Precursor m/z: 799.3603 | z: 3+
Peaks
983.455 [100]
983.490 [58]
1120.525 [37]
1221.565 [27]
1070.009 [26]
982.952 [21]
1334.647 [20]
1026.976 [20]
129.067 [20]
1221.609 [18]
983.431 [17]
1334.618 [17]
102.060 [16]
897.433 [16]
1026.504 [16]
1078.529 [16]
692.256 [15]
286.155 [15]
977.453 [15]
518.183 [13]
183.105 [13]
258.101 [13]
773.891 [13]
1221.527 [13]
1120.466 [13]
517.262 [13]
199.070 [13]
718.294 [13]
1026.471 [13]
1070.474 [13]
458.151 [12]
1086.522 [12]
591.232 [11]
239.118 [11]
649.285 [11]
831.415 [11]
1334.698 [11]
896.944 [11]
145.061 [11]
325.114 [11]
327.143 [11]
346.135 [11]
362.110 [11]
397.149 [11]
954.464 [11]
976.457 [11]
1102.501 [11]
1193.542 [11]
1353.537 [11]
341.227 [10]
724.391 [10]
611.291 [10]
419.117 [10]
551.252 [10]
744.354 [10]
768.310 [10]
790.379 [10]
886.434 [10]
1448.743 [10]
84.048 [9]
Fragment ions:
y9: 983.455
y10: 1120.525
y11: 1221.565
y11^2: 611.291
y12: 1334.647
y15^2: 831.415
y16^2: 896.944
y17^2: 954.464
y18^2: 982.952
y19^2: 1026.471
y20^2: 1070.009
b2: 129.067
y10-H2O: 1102.501
y19^2 M+1: 1026.976
Top hit: GAESSGDMDVLLTHPSFTSESTK (99%)
Modifications: none
Intensity explained: 36%
Cleavages seen: 11 of 22
Protein match: DNA polymerase beta (POLB, P06746)
Residues: 184-206
Species: Homo sapiens

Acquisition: Species sampled: Homo sapiens. The sample: material: induced pluripotent stem cells; strain: 32R1-P32. Peptides were generated by digestion with trypsin. The measurements were made on TripleTOF 5600.